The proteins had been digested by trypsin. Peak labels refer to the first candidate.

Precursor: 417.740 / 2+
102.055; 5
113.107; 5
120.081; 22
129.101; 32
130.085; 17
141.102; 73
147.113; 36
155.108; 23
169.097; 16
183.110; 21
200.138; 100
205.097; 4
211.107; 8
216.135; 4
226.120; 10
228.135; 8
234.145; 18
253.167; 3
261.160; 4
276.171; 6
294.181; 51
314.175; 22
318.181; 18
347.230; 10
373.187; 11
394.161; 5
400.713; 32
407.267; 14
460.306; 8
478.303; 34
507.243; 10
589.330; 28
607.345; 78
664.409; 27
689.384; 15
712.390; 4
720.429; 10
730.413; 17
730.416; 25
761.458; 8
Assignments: 147.113 (y1), 294.181 (y2), 407.267 (y3), 478.303 (y4), 607.345 (y5), 720.429 (y6), 228.135 (b2), 129.101 (y1-H2O), 130.085 (y1-NH3), 276.171 (y2-H2O), 589.330 (y5-H2O), 211.107 (b2-NH3), 200.138 (a2), 261.160 (LF internal), 102.055 (imm E), 120.081 (imm F)
Proposed sequence: NIEALFK (confidence 99%)
Mods: none; Calculated mass: 833.4647 Da; Explained intensity: 54%; Neutral mass: 833.465 Da